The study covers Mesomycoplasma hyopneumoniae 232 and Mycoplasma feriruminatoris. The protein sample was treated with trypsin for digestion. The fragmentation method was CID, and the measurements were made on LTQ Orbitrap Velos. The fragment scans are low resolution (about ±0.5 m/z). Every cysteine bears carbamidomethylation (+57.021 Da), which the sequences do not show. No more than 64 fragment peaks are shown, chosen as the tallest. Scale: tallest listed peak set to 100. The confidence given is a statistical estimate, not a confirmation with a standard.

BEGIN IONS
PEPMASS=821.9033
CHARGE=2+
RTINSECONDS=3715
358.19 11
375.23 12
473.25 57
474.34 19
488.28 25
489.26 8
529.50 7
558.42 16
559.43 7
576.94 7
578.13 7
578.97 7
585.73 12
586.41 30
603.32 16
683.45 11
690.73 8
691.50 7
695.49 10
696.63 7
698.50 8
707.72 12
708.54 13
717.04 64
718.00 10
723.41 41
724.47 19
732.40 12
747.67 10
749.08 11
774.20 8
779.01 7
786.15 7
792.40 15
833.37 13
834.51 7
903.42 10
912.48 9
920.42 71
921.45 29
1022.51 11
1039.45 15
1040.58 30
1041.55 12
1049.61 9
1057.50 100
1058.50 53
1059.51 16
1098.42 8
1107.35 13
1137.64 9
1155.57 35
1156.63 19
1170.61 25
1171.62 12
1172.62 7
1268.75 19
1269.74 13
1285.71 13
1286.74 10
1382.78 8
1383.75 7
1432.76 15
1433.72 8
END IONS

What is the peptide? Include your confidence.
1. PIFDIHSTEDINNK (confidence 0.90)

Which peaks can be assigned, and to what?
358.19 = b3; 375.23 = y3; 473.25 = b4; 474.34 = b4 isotope; 488.28 = y4; 489.26 = y4 isotope; 529.50 = y9²⁺; 558.42 = a5; 576.94 = y10-H2O²⁺; 585.73 = y10²⁺; 586.41 = b5; 603.32 = y5; 695.49 = a6; 717.04 = y12²⁺; 723.41 = b6; 724.47 = b6 isotope; 732.40 = y6; 749.08 = b13²⁺; 792.40 = b7-H2O; 833.37 = y7; 834.51 = y7 isotope; 903.42 = y8-NH3; 920.42 = y8; 921.45 = y8 isotope; 1022.51 = b9-H2O; 1040.58 = b9; 1041.55 = b9 isotope; 1057.50 = y9; 1058.50 = y9 isotope; 1137.64 = b10-H2O; 1155.57 = b10; 1156.63 = b10 isotope; 1170.61 = y10; 1171.62 = y10 isotope; 1285.71 = y11; 1286.74 = y11 isotope; 1382.78 = b12; 1383.75 = b12 isotope; 1432.76 = y12; 1433.72 = y12 isotope

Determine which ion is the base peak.
m/z 1057.50, ion y9, the last 9 residues (HSTEDINNK), charge 1+.